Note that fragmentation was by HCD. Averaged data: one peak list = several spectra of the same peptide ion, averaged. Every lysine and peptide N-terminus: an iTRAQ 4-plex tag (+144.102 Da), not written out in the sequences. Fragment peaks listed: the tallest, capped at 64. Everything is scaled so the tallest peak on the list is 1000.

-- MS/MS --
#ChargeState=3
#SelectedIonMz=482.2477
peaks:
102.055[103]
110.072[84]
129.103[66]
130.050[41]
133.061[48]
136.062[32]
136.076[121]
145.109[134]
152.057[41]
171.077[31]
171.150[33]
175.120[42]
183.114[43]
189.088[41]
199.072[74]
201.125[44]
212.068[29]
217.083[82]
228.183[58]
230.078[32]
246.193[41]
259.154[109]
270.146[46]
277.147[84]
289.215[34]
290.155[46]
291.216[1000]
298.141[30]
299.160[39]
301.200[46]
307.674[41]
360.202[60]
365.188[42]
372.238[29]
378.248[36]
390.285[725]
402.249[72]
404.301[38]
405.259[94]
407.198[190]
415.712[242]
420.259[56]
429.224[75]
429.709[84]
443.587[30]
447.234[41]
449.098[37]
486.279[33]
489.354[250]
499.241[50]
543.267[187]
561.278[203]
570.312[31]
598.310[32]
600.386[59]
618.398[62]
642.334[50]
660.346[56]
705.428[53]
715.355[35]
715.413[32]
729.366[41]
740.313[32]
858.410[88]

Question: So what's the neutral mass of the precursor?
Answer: Neutral mass: 1443.721 Da; formula: (m/z − 1.00728) × 3.

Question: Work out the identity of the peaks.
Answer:
immonium E: 102.055
tag ion: 145.109
internal TS-H2O: 171.077
internal TS: 189.088
b(1): 259.154
y(1): 291.216
b(2): 360.202
y(2): 390.285
b(3)-H2O: 429.224
b(3): 447.234
y(3): 489.354
b(4): 561.278
y(4)-H2O: 600.386
y(4): 618.398
b(5)-H2O: 642.334
b(5): 660.346
b(6)-H3PO4: 729.366
b(7)-H3PO4: 858.410

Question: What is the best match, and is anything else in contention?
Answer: NTSNVS[+79.9663]EVVK
Match probability: 85%
Alternatives: NTS[+79.9663]NVSEVVK - 5%

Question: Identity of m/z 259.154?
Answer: m/z 259.154 is assigned as b(1), that is, the first residue (N), charge 1+.

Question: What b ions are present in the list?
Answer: b1, b2, b3, b4 and b5.